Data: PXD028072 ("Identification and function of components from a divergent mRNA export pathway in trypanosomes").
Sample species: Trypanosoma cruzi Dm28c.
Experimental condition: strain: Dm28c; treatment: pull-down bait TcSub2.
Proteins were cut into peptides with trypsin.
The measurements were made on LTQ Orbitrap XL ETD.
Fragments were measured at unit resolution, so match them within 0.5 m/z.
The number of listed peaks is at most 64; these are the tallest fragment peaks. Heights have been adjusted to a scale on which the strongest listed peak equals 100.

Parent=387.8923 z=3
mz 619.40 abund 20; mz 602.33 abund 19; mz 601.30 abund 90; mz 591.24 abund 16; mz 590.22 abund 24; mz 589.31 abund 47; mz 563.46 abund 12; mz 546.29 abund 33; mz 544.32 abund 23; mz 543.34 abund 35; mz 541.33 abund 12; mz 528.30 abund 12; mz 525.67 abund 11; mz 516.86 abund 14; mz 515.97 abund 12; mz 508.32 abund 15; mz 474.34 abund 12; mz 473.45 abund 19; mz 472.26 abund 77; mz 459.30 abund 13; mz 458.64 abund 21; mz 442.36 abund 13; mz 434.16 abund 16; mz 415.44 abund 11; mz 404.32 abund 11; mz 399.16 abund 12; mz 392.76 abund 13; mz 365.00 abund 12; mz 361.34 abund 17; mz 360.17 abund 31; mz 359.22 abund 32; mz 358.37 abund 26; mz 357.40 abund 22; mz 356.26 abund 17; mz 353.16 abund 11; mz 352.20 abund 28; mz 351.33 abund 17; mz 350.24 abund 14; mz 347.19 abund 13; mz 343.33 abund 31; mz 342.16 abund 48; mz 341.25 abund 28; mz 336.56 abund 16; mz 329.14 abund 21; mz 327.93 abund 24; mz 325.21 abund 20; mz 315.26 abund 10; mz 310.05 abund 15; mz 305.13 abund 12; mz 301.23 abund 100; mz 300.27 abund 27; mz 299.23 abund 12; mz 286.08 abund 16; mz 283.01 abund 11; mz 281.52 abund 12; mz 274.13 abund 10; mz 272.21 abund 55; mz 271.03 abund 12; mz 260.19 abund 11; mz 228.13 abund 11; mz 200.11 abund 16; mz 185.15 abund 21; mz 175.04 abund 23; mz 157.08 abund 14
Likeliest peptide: KVPFAGGTVSAK
P(correct): 99%
Explained intensity: 20%; Bonds covered: 6 of 11; Protein's organism: Trypanosoma cruzi; Residues the ladder does not order: K1-V2, G6-T8, S10-K12
Interpreted peaks: 200.11: a2 or y2-H2O, 228.13: b2, 272.21: b5²⁺, 305.13: y3, 325.21: b3, 404.32: y4, 472.26: b4, 473.45: b4 iso1, 508.32: b11²⁺ or y11-H2O²⁺, 543.34: b5, 619.40: y7